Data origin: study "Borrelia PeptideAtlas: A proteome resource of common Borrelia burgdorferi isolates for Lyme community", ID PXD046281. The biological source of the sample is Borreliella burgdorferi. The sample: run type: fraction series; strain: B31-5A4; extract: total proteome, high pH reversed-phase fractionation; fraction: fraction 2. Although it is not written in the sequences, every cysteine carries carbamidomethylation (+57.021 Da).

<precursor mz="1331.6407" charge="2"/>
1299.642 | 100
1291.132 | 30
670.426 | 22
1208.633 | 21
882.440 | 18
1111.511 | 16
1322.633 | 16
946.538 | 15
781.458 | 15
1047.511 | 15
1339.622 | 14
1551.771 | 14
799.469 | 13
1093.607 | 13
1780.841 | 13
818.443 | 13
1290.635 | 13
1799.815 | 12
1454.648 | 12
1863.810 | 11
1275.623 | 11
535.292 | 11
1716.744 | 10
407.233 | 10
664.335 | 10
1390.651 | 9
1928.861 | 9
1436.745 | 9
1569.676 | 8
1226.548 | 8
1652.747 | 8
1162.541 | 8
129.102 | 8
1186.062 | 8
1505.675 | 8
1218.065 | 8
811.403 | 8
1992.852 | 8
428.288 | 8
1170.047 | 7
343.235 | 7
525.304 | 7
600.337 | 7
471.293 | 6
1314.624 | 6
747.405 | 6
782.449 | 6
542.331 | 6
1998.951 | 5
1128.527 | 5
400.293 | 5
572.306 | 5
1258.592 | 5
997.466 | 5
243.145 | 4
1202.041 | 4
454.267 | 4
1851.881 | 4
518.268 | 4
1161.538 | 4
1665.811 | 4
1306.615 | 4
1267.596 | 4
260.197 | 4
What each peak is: 260.20: y2 +IK, 407.23: y3 +M[+15.9949], 535.29: y4 +Q, 664.34: y5 +E, 811.40: y6 +F, 882.44: y7 +A, 997.47: y8 +D, 1111.51: y9 +N, 1226.55: y10 +D, 1339.62: y11 +L, 1454.65: y12 +D, 1569.68: y13 +D, 1716.74: y14 +F, 1863.81: y15 +F, 1992.85: y16 +E, 1218.07: y20++, 1267.60: y21++ +V, 428.29: b4, 542.33: b5 +N, 670.43: b6 +K, 799.47: b7 +E, 946.54: b8 +F, 1093.61: b9 +F, 1208.63: b10 +D, 1436.75: b12 +DL, 1551.77: b13 +D, 1665.81: b14 +N, 1780.84: b15 +D, 1851.88: b16 +A, 1998.95: b17 +F, 1128.53: b19++ +EQ, 1202.04: b20++ +M[+15.9949], 1258.59: b21++ +I, 129.10: y1-H2O, 343.24: y3-CH4SO, 471.29: y4-CH4SO, 518.27: y4-NH3, 600.34: y5-CH4SO, 747.41: y6-CH4SO, 818.44: y7-CH4SO, 1047.51: y9-CH4SO, 1162.54: y10-CH4SO, 1275.62: y11-CH4SO, 1390.65: y12-CH4SO, 1505.68: y13-CH4SO, 1652.75: y14-CH4SO, 1799.82: y15-CH4SO, 1928.86: y16-CH4SO, 1186.06: y20-CH4SO++, 525.30: b5-NH3, 781.46: b7-H2O, 782.45: b7-NH3, 400.29: a4, 1299.64: prec-CH4SO++, 1322.63: prec-H2O++, 243.15: internal NK
Peptide matches:
  KVSINKEFFDDLDNDAFEQM[+15.9949]IK	almost certain
Molecular formula: C118H180N28O40S
Mass error: +1.4 ppm
Intensity explained: 89%
Backbone bonds with an ion: 20 of 21
Neutral mass: 2661.267 Da